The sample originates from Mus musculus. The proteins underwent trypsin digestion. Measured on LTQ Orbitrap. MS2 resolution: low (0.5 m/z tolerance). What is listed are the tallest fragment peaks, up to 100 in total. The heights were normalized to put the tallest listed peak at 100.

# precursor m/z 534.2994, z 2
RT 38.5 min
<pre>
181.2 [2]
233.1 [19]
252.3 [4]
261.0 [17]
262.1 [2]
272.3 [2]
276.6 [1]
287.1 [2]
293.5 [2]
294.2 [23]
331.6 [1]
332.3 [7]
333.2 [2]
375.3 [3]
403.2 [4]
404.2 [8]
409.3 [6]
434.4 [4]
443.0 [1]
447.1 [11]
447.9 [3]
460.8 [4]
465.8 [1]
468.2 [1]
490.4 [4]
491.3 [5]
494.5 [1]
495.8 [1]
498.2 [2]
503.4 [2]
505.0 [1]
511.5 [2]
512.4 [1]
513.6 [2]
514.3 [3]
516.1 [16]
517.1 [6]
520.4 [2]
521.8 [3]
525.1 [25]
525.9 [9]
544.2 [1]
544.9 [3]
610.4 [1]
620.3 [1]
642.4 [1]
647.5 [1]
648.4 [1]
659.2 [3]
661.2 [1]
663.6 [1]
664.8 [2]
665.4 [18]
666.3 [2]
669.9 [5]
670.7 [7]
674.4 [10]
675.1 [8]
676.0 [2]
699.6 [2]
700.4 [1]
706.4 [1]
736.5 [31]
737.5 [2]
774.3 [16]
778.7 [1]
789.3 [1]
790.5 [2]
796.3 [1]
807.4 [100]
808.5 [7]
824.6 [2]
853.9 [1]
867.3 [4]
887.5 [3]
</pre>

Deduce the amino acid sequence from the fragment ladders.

The precursor appears at m/z 534.2994 with charge 2+; its neutral mass is 1066.584 Da.

y series, reading in from the C-terminus, initial value water plus a proton (19.018):
y? 181.2: +162.2 = residues not identified by this step
y? 294.2: +113.0 = L/I
y? 409.3: +115.1 = D
y? 665.4: +256.1 = a mass that would fit K/Q + K/Q
y? 736.5: +71.1 = A
y? 807.4: +70.9 = A
Step from the final y ion to the whole peptide (MH+): 260.2 = a gap that may be E + M, or F + L/I, or L/I + M(+15.99), or P + Y (this step gives no order)

b ladder (N-terminus first), start = proton (1.007):
b2 261.0: +260.0 = a gap that may be E + M, or F + L/I, or L/I + M(+15.99), or P + Y (this step gives no order)
b3 332.3: +71.3 = A
b4 403.2: +70.9 = A
b6 659.2: +256.0 = a mass that would fit K/Q + K/Q
b7 774.3: +115.1 = D
b8 887.5: +113.2 = L/I
Step from the last b ion to MH+ less water: 162.1 = residues not identified by this step

Together the steps give [260.0 Da]AA[256.0 Da]DL[162.2 Da], with each open stretch written as its mass. L = Leu or Ile.

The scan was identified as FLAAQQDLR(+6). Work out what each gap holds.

FL weighs 260.152, for the gap of 260.0.
QQ weighs 256.117, for the gap of 256.0.
R(+6) weighs 162.121, for the gap of 162.2.
Calculated mass 1066.587 Da; observed 1066.584 Da.

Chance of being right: 99%
Peak labels: 181.2: y1; 233.1: a2; 261.0: b2; 294.2: y2; 332.3: b3; 375.3: a4; 403.2: b4; 404.2: y7(2+); 409.3: y3; 460.8: y8(2+); 514.3: b5-NH3; 520.4: y4-NH3; 525.1: precursor-H2O(2+); 659.2: b6; 665.4: y5; 666.3: y5 isotope; 736.5: y6; 737.5: y6 isotope; 774.3: b7; 807.4: y7; 808.5: y7 isotope; 887.5: b8